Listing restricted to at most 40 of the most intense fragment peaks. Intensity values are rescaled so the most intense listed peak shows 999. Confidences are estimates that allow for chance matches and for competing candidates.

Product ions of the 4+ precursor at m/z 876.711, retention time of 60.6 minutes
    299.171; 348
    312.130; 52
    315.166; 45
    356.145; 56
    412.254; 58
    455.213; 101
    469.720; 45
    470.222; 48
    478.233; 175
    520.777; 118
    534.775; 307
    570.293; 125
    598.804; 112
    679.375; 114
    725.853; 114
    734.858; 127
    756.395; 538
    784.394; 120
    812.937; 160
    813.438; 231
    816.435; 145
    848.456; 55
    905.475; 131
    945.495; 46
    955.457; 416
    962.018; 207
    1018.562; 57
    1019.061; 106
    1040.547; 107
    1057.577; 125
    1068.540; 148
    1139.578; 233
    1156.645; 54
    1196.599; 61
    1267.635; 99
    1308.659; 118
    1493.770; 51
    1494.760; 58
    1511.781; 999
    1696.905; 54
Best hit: TNDRPSIGNLAGANSLLNALPEEVIQHTFNLK[Carbamidomethyl]
Match probability: 0.15
Close rivals: TNDRPSIGNLAGANSLLNALPEEVIQH[Carbamidomethyl]TFNLK (confidence 0.10)
The fragments leave the site open.
Ions assigned (best match): 299.171 internal NLA; 315.166 internal NSL; 356.145 internal PEE; 412.254 internal LLNA; 455.213 internal PEEV; 469.720 b9-NH3^2; 470.222 b9-NH3^2 iso1; 478.233 b9^2; 520.777 y8-NH3^2; 534.775 b10^2; 570.293 b11^2; 598.804 b12^2; 679.375 y5; 725.853 b15-H2O^2; 734.858 b15^2; 756.395 y12^2; 784.394 b7; 812.937 y13^2; 813.438 y13^2 iso1; 816.435 y6; 848.456 y14^2; 905.475 y15^2; 955.457 b9; 962.018 y16^2; 1018.562 y17^2; 1019.061 y17^2 iso1; 1040.547 y8-NH3; 1057.577 y8; 1068.540 b10; 1139.578 b11; 1156.645 y9; 1196.599 b12; 1267.635 b13; 1493.770 y12-H2O; 1494.760 y12-NH3; 1511.781 y12

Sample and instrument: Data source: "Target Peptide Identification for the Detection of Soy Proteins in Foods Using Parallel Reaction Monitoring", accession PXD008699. The analysed material came from Glycine max. Sample conditions: material: seed (soy ingredient); extract: Tris-HCl urea DTT PVPP buffer, tryptic digest. The proteins underwent trypsin digestion. These are HCD spectra acquired on Q Exactive.